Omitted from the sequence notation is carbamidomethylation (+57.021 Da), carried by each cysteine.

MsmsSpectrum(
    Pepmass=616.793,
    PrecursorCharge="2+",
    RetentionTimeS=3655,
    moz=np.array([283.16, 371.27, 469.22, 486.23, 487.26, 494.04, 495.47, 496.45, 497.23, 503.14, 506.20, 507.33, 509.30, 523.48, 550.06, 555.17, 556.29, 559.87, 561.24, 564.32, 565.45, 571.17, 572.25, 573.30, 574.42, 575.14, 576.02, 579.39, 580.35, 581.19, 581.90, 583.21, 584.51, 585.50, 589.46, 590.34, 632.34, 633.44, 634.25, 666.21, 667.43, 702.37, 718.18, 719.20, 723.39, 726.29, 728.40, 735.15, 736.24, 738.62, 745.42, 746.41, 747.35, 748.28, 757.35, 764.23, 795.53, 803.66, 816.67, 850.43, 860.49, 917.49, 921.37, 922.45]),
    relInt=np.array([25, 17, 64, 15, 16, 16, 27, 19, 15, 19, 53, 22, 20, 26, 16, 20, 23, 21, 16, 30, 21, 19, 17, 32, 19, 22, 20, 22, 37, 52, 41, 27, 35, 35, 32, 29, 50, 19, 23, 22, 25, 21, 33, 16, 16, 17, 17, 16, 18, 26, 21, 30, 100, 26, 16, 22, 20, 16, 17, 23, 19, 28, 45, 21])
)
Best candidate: GEEGLDYGGVAR(+10.01), 99%
Calculated mass: 1231.5708 Da; Cleavages seen: 5 of 11; Observed mass: 1231.571 Da; Order not fixed by the main ion series: G1-E3, G8-R12
Annotation: 747.35 [y(7)+] | 469.22 [y(5)+] | 632.34 [y(6)+] | 917.49 [y(9)+] | 583.21 [b(6)-H2O+] | 748.28 [y(7)+ iso1] | 764.23 [b(7)+] | 633.44 [y(6)+ iso1] | 860.49 [y(8)+] | 486.23 [b(5)+]

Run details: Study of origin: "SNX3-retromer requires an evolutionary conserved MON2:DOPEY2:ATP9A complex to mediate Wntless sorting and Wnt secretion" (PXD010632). The specimen is from Homo sapiens. SILAC-labelled (light/medium/heavy) RPE-1 cells lysed in NP40 buffer; GFP nanotrap immunoisolation; pooled beads eluted in LDS buffer; SDS-PAGE separation; LC-MS/MS on LTQ Orbitrap Velos. Sample details: strain: RPE-1; material: cell lysate; extract: GFP nanotrap immunoprecipitation; silac channels: GFP (light), GFP-SNX3 (medium), GFP-SNX12 (heavy). The protease used was trypsin. The fragmentation method was CID, and the measurements were made on LTQ Orbitrap Velos. Fragment masses are of low resolution, good to about 0.5 m/z.